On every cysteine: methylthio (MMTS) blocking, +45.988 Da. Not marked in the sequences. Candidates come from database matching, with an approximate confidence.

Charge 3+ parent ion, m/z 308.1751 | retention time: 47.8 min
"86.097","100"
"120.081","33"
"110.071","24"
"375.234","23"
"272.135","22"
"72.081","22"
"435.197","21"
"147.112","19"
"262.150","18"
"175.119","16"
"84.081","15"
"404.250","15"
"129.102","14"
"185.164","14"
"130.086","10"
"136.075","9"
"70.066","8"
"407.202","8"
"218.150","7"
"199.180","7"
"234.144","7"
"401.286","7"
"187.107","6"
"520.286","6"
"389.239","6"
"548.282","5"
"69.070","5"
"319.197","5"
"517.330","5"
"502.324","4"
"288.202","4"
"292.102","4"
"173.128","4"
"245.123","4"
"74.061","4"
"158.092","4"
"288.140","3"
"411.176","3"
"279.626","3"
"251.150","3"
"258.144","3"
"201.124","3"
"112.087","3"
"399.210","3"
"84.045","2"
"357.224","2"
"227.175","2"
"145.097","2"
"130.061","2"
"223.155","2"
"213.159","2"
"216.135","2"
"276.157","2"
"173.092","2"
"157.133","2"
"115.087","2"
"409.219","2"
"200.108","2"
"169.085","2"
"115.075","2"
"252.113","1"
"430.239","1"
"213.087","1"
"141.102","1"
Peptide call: RDYIISR [very high, 99%]
Modifications: none
Formula: C40H67N13O12
Calculated monoisotopic mass: 921.5032 Da
Precursor error: +0.3 ppm
Matched intensity: 47%
Bond coverage: 5 of 6
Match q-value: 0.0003
From protein: Fatty acid synthase subunit beta (FAS1, P07149)
Residues: 888-894
Organism: Saccharomyces cerevisiae
Observed mass: 921.503 Da
Interpreted peaks:
"86.097","100" immonium L/I
"120.081","33" unknown
"110.071","24" unknown
"375.234","23" y3
"272.135","22" b2
"72.081","22" unknown
"435.197","21" b3
"147.112","19" unknown
"262.150","18" y2
"175.119","16" y1
"84.081","15" unknown
"404.250","15" unknown
"129.102","14" unknown
"185.164","14" unknown
"130.086","10" unknown
"136.075","9" immonium Y
"70.066","8" unknown
"407.202","8" a3
"218.150","7" unknown
"199.180","7" int II-CO
"234.144","7" unknown
"401.286","7" unknown
"187.107","6" unknown
"520.286","6" a4
"389.239","6" unknown
"548.282","5" b4
"69.070","5" unknown
"319.197","5" unknown
"517.330","5" unknown
"502.324","4" unknown
"288.202","4" unknown
"292.102","4" unknown
"173.128","4" int IS-CO
"245.123","4" y2-NH3
"74.061","4" unknown
"158.092","4" y1-NH3
"288.140","3" unknown
"411.176","3" unknown
"279.626","3" unknown
"251.150","3" unknown
"258.144","3" unknown
"201.124","3" int IS
"112.087","3" immonium R-NH3
"399.210","3" unknown
"84.045","2" unknown
"357.224","2" y3-H2O
"227.175","2" int II
"145.097","2" unknown
"130.061","2" unknown
"223.155","2" unknown
"213.159","2" unknown
"216.135","2" unknown
"276.157","2" unknown
"173.092","2" unknown
"157.133","2" unknown
"115.087","2" unknown
"409.219","2" unknown
"200.108","2" unknown
"169.085","2" unknown
"115.075","2" unknown
"252.113","1" unknown
"430.239","1" unknown
"213.087","1" unknown
"141.102","1" unknown

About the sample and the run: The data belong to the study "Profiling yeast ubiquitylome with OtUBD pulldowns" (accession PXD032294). Sample organism: Saccharomyces cerevisiae. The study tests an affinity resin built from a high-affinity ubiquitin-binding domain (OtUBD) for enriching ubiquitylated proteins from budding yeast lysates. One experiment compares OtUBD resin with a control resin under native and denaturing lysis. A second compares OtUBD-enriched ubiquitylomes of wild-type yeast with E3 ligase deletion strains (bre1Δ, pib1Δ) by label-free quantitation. The digesting enzyme was trypsin. The instrument used was Q Exactive.